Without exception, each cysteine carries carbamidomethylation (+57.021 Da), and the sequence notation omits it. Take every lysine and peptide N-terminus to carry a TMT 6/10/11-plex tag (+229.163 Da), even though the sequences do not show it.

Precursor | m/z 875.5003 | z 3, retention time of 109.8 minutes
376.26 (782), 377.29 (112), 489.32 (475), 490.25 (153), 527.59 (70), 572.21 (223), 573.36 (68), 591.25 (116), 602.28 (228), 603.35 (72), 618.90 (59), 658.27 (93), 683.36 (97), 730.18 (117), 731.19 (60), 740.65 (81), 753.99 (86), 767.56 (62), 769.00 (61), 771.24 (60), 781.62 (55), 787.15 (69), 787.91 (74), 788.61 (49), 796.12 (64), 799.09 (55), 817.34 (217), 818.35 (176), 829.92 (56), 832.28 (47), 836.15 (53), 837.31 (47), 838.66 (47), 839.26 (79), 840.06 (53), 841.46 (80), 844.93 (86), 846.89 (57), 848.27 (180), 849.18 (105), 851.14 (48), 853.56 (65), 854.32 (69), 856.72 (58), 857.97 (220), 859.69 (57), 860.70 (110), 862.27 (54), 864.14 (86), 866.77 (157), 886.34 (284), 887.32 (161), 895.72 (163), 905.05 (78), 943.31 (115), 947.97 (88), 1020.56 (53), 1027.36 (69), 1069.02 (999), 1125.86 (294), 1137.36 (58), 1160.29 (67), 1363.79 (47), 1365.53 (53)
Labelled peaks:
376.26: y1+
377.29: y1+ isotope
489.32: y2+
490.25: y2+ isotope
602.28: y3+
603.35: y3+ isotope
658.27: b4+
683.36: b11++
730.18: y4+
731.19: y4+ isotope
787.15: b5+
817.34: y5+
841.46: y13++
848.27: b14++
886.34: b6+
887.32: b6+ isotope
943.31: b7+
947.97: b16++
1069.02: y18++
1137.36: b9+
1365.53: b11+
Possible sequences:
  EEGLEVGPPEVLDTLSQLLK - 99%
Chemical formula: C112[13C]8H200N24[15N]2O38
Calculated monoisotopic mass: 2623.4726 Da
Error: +2.5 ppm
Matched intensity: 55%
Bonds covered: 13 of 19
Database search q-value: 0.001
Order not shown by the fragments: E1-E2, G3-L4, E10-V11, L12-T14

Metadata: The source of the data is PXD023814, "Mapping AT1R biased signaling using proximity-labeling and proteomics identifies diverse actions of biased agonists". The sample derives from Homo sapiens. Conditions of this sample: material: cells (streptavidin-enriched proximity-labeled proteins); genotype: doxycycline-inducible AT1R-APEX overexpression; extract: biotin-streptavidin enrichment; method: TMT multiplexed labeling, Orbitrap. The protease used was trypsin. Precursors were fragmented using CID. Fragment m/z values are accurate only to about 0.5.